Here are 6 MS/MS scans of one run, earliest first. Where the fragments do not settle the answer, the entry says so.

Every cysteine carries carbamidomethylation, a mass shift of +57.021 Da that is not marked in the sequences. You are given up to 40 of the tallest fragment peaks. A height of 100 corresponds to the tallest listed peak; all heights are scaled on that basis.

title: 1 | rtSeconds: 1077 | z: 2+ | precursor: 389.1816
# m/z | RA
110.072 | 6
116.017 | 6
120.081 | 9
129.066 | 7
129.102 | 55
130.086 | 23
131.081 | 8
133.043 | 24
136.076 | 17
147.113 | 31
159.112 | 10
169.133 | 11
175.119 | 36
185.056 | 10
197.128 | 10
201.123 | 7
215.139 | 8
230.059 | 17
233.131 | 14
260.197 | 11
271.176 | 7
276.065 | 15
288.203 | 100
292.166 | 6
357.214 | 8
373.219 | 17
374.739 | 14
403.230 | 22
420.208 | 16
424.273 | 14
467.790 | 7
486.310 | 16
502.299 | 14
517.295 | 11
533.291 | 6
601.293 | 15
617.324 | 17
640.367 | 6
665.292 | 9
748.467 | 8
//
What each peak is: -
Rank 1: no peptide assigned

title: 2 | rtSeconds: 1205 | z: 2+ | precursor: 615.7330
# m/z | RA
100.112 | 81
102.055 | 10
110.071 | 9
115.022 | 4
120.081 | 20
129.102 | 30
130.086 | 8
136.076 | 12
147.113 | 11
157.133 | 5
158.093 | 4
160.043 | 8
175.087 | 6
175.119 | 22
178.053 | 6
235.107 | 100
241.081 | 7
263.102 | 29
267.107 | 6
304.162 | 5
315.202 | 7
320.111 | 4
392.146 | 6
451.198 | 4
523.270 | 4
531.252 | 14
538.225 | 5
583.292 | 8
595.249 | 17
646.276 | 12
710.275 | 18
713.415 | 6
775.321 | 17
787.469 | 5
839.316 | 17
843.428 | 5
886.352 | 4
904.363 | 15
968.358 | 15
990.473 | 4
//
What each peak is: -
Rank 1: unknown

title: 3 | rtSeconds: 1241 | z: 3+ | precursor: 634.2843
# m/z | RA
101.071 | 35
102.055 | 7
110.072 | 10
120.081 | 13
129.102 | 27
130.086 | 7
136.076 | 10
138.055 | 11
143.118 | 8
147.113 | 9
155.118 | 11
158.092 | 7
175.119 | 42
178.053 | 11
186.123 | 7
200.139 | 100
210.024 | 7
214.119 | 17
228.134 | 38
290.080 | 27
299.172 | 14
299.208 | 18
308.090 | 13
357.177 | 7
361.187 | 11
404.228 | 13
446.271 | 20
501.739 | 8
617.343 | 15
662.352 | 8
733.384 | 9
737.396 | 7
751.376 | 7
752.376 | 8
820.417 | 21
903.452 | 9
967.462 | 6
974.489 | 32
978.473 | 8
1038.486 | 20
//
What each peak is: -
Rank 1: no reliable match

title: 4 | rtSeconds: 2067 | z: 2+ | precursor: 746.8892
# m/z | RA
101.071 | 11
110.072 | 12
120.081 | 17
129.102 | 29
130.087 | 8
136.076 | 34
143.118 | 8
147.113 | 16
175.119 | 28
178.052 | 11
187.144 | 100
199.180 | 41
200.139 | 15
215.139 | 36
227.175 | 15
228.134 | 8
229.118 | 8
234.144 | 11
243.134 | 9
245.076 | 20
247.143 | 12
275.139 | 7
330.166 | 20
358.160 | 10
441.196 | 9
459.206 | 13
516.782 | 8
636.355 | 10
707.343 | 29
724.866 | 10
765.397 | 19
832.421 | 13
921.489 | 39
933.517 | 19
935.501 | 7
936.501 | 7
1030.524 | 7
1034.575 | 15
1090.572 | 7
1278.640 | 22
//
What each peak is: -
Rank 1: no confident match

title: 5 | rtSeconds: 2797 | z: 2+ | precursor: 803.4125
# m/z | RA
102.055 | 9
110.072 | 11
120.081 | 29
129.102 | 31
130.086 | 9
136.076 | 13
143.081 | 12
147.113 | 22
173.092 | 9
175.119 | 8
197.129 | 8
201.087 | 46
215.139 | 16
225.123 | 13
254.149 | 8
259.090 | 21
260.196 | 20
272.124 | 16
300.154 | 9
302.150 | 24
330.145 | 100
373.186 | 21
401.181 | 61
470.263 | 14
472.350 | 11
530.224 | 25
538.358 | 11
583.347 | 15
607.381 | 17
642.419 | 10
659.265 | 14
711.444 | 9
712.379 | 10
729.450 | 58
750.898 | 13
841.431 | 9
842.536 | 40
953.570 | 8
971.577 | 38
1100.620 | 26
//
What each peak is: -
Rank 1: none found

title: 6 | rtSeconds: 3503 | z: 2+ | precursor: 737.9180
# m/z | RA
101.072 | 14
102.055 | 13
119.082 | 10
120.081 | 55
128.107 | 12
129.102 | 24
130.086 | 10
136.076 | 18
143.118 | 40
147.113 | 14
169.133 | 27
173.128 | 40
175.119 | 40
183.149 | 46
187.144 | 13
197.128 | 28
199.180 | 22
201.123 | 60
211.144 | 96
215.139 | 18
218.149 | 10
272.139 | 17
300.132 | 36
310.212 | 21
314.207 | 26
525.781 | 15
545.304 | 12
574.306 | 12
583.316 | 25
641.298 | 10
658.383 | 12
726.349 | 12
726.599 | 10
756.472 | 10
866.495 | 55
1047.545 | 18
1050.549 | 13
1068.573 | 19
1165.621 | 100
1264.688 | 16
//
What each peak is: -
Rank 1: no reliable match

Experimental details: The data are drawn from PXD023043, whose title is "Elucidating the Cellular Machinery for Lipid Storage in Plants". The sample analysed here came from Nicotiana benthamiana. The study searches for proteins that interact with lipid droplet biogenesis factors in plants. GFP-tagged Arabidopsis LDIP and SEIPIN1 (with or without co-expressed LEC2) or free GFP were transiently expressed in Nicotiana benthamiana leaves and captured on GFP-Trap beads, and co-purified proteins were identified by mass spectrometry. Sample conditions: material: leaf GFP affinity capture eluate; extract: GFP-Trap pull-down, in-gel trypsin digest. Peptides were generated by digestion with trypsin. Instrument: Q Exactive.